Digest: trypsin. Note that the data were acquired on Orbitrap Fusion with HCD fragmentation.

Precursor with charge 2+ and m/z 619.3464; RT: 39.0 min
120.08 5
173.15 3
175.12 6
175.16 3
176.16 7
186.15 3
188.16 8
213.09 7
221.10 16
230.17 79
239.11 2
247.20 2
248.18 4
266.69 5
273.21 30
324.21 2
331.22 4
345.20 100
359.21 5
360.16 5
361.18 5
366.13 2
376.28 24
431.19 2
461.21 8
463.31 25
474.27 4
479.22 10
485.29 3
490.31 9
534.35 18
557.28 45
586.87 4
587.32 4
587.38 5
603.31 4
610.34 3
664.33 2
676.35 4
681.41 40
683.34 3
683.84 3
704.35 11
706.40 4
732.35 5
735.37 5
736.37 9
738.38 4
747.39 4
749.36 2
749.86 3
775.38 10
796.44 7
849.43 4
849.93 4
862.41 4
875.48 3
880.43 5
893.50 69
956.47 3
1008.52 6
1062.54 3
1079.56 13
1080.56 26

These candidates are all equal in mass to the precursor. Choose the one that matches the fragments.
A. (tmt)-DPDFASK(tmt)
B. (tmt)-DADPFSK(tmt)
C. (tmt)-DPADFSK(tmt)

Chosen: A ((tmt)-DPDFASK(tmt)). A count of matched b and y ions gives 11 for A, 6 for B and 7 for C.

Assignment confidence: secure, 99%
Annotation: 345.20: b1, 230.17: whole tag, 893.50: y6, 557.28: b3, 681.41: y4, 463.31: y2, 376.28: y1, 534.35: y3, 704.35: b4, 775.38: b5, 213.09: internal PD, 796.44: y5, 360.16: internal PDF, 120.08: imm(F), 862.41: b6, 747.39: a5, 676.35: a4, 610.34: prec-H2O++, 875.48: y6-H2O, 431.19: internal PDFA